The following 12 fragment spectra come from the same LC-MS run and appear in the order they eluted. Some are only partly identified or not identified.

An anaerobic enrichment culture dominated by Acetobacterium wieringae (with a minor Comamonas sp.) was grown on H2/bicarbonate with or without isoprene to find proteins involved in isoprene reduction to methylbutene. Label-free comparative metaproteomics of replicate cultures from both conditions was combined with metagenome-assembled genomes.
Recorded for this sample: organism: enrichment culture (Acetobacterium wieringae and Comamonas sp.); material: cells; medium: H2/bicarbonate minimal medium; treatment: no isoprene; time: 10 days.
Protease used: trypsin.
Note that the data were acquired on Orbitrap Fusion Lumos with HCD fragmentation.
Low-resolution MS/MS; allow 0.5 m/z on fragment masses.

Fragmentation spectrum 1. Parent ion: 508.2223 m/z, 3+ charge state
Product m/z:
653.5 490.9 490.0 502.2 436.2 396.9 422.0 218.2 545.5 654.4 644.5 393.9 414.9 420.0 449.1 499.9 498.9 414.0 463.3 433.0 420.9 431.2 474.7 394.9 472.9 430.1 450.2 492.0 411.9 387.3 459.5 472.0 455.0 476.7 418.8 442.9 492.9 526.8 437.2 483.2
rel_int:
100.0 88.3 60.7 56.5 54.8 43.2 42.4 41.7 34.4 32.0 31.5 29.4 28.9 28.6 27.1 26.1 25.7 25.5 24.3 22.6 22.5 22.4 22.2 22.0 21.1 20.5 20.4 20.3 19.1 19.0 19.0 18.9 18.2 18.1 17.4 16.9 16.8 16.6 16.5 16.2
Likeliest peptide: unidentified

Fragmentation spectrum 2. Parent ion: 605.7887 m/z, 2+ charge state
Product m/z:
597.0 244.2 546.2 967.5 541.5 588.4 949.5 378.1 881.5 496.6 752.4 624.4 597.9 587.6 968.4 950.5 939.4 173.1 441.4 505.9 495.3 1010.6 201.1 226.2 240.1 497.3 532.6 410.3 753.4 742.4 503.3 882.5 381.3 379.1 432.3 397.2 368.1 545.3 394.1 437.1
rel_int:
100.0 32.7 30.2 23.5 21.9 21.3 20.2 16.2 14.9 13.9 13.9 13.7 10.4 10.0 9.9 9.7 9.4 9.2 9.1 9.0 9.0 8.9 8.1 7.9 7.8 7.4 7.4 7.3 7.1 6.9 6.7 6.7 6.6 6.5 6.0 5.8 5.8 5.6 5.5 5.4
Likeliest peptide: EAEEKENHPK (prob. 0.99)
Chemical formula: C50H79N15O20; Share of listed intensity explained: 65%; Backbone bonds with an ion: 8 of 9
Peak annotations: a2+ = 173.1, b2+ = 201.1, y2-H2O+ = 226.2, y2+ = 244.2, y3+ = 381.3, y7-H2O++ = 432.3, y7++ or b4-H2O+ = 441.4, y4+ = 495.3, y8++ = 505.9, y9++ = 541.5, precursor-H2O++ = 597.0, y5+ = 624.4, y6+ = 752.4, y6+ isotope = 753.4, y7+ = 881.5, y7+ isotope = 882.5, a8+ = 939.4, b8-H2O+ = 949.5, b8+ = 967.5, b8+ isotope = 968.4, y8+ = 1010.6

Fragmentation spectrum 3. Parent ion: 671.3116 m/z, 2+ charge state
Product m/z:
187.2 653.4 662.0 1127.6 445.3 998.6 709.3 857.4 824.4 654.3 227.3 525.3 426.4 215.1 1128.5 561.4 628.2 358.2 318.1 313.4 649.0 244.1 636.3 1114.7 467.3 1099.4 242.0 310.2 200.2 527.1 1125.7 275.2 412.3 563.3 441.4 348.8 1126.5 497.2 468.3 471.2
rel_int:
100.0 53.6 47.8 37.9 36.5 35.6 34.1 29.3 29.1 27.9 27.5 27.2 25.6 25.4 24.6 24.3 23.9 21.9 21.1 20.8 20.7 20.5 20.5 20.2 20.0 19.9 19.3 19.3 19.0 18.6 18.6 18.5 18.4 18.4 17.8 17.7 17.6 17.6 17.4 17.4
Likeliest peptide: TIESSN(deam)AGGTFEK (prob. 0.45)
Peak annotations: a2+ = 187.2, b2+ = 215.1, y5-H2O+ = 563.3, precursor-H2O++ = 662.0, y7+ = 709.3, y8+ = 824.4, y10+ = 998.6, y11+ = 1127.6, y11+ isotope = 1128.5

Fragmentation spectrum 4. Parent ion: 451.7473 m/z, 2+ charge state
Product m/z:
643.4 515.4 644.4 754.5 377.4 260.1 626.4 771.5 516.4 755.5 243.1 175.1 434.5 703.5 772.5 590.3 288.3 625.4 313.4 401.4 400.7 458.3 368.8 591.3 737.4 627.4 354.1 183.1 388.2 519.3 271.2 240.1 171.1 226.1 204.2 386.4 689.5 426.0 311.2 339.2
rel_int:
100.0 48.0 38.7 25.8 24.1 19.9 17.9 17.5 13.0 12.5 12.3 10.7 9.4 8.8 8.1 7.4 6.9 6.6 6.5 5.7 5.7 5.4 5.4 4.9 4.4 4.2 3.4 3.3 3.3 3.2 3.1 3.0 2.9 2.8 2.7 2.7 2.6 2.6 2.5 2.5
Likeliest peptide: MQQGGIIR (prob. 0.99)
Chemical formula: C37H67N13O11S; Share of listed intensity explained: 77%; Backbone bonds with an ion: 7 of 7
Peak annotations: y1+ = 175.1, b2-NH3+ = 243.1, b2+ = 260.1, y2-NH3+ = 271.2, y2+ = 288.3, y7++ = 386.4, b3+ = 388.2, y3+ = 401.4, y4+ = 458.3, y5+ = 515.4, y5+ isotope = 516.4, y6-H2O+ = 625.4, y6-NH3+ = 626.4, y6-NH3+ isotope = 627.4, y6+ = 643.4, y6+ isotope = 644.4, y7-NH3+ = 754.5, y7-NH3+ isotope = 755.5, y7+ = 771.5, y7+ isotope = 772.5

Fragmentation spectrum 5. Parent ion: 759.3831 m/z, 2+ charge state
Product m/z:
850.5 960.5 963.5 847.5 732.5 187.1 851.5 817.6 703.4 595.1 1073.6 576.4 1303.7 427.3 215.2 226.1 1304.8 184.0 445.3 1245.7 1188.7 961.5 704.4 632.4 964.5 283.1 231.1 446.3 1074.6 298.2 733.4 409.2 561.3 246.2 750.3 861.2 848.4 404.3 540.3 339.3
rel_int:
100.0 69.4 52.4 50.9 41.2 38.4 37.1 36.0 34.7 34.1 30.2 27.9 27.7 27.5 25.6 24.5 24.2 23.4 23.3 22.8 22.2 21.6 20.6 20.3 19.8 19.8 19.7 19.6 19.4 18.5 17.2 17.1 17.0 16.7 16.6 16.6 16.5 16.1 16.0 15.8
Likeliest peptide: (carb)-TGAGPQIFAADEAVK (prob. 0.80)
Peak annotations: b2-H2O+ = 184.0, y2+ = 246.2, b5-H2O+ = 409.2, b5+ = 427.3, y4+ = 446.3, y5+ = 561.3, y11++ = 595.1, y6+ = 632.4, y7+ = 703.4, y7+ isotope = 704.4, precursor-H2O++ = 750.3, y8+ = 850.5, y8+ isotope = 851.5, y9+ = 963.5, y9+ isotope = 964.5, y11+ = 1188.7, y12+ = 1245.7

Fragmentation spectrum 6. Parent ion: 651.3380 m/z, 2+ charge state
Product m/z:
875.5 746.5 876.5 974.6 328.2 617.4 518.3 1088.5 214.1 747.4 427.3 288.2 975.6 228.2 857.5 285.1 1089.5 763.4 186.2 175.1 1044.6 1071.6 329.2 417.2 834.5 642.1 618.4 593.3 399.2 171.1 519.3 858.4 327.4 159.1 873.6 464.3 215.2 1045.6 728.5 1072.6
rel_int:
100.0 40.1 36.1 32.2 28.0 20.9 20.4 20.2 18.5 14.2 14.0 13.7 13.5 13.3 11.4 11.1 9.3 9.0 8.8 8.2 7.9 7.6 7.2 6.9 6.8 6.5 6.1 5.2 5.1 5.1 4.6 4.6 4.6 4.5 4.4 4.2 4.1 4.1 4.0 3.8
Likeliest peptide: (carb)-GLNVEEVTELR (prob. 0.85)
Chemical formula: C54H92N16O21; Share of listed intensity explained: 80%; Backbone bonds with an ion: 9 of 10
Peak annotations: y1+ = 175.1, a2+ = 186.2, b2+ = 214.1, y2+ = 288.2, b3+ = 328.2, y3+ = 417.2, b4+ = 427.3, y4+ = 518.3, y4+ isotope = 519.3, y5+ = 617.4, y5+ isotope = 618.4, y6-H2O+ = 728.5, y6+ = 746.5, y6+ isotope = 747.4, y7-H2O+ or a8+ = 857.5, y7+ = 875.5, y7+ isotope = 876.5, y8+ = 974.6, y8+ isotope = 975.6, y9-NH3+ = 1071.6, y9-NH3+ isotope = 1072.6, y9+ = 1088.5, y9+ isotope = 1089.5

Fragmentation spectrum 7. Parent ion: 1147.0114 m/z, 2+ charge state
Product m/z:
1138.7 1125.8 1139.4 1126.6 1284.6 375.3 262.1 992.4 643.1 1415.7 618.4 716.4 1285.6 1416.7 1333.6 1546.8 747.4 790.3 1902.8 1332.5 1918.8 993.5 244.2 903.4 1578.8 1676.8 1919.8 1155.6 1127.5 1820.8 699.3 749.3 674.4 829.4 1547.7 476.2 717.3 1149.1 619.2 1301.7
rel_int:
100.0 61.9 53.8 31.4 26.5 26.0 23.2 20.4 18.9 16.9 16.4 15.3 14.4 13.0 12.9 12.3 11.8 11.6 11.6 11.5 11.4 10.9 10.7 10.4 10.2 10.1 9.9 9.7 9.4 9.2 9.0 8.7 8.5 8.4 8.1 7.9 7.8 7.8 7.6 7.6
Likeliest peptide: (carb)-TREGNDLYYEMMESGVIDK (prob. 0.50)
Peak annotations: y2-H2O+ = 244.2, y2+ = 262.1, y3+ = 375.3, y6+ = 618.4, b6-NH3+ = 699.3, b6+ = 716.4, b6+ isotope = 717.3, y7+ = 747.4, b7+ = 829.4, b8+ = 992.4, b8+ isotope = 993.5, b9+ = 1155.6, b10+ = 1284.6, b10+ isotope = 1285.6, y11+ = 1301.7, b11+ = 1415.7, b11+ isotope = 1416.7, b12+ = 1546.8, b12+ isotope = 1547.7, b16+ = 1918.8, b16+ isotope = 1919.8

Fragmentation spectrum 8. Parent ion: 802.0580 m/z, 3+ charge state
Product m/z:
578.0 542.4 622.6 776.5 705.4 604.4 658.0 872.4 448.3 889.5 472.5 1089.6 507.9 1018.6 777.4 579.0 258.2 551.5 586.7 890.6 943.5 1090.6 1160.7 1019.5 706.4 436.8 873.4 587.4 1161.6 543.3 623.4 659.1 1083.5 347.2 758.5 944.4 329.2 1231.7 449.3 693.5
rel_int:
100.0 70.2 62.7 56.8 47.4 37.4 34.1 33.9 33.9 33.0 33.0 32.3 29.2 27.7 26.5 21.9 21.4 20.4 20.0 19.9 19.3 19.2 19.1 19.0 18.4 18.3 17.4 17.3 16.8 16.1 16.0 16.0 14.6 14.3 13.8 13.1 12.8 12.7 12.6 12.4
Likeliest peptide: no reliable match

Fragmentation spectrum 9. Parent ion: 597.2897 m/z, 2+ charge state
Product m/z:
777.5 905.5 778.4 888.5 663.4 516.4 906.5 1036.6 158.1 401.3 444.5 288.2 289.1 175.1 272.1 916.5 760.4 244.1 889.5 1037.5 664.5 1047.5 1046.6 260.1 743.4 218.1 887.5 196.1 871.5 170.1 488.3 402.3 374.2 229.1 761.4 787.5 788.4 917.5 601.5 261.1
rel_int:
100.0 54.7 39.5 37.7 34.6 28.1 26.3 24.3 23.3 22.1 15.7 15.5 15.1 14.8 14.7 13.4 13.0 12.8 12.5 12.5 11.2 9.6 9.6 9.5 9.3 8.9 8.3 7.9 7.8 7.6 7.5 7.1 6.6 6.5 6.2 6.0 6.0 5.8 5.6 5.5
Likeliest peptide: (carb)-NMQNFDLLR (prob. 0.85)
Chemical formula: C50H80N16O16S; Share of listed intensity explained: 77%; Backbone bonds with an ion: 8 of 8
Peak annotations: b1+ = 158.1, y1+ = 175.1, b2-NH3+ = 272.1, y2+ = 288.2, b2+ = 289.1, y3+ = 401.3, y3+ isotope = 402.3, y7-H2O++ = 444.5, y4+ = 516.4, y5+ = 663.4, y5+ isotope = 664.5, y6-NH3+ = 760.4, y6-NH3+ isotope = 761.4, y6+ = 777.5, y6+ isotope = 778.4, y7-H2O+ = 887.5, y7-NH3+ or b7-H2O+ = 888.5, y7+ = 905.5, y7+ isotope = 906.5, y8+ = 1036.6, y8+ isotope = 1037.5

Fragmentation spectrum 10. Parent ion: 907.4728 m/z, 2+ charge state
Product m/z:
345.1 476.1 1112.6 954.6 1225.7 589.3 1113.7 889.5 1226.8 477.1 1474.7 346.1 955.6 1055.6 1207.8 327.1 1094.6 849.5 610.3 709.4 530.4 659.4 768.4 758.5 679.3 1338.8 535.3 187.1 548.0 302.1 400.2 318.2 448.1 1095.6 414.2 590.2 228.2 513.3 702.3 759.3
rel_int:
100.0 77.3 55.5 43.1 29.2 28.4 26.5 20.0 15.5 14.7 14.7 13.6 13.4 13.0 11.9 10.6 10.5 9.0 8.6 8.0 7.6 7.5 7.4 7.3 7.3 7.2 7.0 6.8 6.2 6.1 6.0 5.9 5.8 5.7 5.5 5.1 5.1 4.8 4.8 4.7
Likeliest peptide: unknown

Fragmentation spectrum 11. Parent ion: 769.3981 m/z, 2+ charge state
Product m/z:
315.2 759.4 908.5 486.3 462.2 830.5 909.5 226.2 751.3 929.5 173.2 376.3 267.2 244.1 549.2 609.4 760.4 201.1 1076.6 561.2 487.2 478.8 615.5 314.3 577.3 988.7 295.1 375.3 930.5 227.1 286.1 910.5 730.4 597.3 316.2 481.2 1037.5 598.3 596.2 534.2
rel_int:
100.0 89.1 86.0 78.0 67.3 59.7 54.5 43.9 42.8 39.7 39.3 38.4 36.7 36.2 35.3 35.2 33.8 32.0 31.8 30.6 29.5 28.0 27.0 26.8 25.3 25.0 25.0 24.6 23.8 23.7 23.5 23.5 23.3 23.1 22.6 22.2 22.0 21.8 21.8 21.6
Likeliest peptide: (carb)-TVAFFVAGSEPIEK (prob. 0.90)
Chemical formula: C71H108N16O22; Share of listed intensity explained: 46%; Backbone bonds with an ion: 8 of 13
Peak annotations: b2-H2O+ = 226.2, b2+ = 244.1, b3+ = 315.2, b4+ = 462.2, y4+ = 486.3, y4+ isotope = 487.2, y5-H2O+ = 597.3, b5+ = 609.4, y5+ = 615.5, y7+ = 759.4, y8+ = 830.5, y9+ = 929.5, y9+ isotope = 930.5, y10+ = 1076.6

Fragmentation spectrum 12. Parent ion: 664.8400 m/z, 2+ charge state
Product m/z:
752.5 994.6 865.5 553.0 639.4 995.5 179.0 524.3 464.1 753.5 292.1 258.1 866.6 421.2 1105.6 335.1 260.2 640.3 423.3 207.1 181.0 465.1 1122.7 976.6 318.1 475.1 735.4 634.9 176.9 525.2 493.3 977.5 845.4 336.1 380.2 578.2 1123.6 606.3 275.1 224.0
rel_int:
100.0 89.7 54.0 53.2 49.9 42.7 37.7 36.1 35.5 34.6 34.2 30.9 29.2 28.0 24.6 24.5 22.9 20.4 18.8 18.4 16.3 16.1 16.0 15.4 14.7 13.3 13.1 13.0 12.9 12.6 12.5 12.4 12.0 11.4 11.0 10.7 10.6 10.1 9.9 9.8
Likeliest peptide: (carb)-YQEILDTYIK (prob. 0.85)
Chemical formula: C61H93N13O20; Share of listed intensity explained: 75%; Backbone bonds with an ion: 8 of 9
Peak annotations: a1+ = 179.0, b1+ = 207.1, y2+ = 260.2, b2-NH3+ = 318.1, b2+ = 335.1, y3+ = 423.3, b3+ = 464.1, y4+ = 524.3, y4+ isotope = 525.2, y9-H2O++ = 553.0, y5+ = 639.4, y5+ isotope = 640.3, y6-NH3+ = 735.4, y6+ = 752.5, y6+ isotope = 753.5, y7+ = 865.5, y7+ isotope = 866.6, y8-H2O+ = 976.6, y8+ = 994.6, y8+ isotope = 995.5, y9-NH3+ = 1105.6, y9+ = 1122.7, y9+ isotope = 1123.6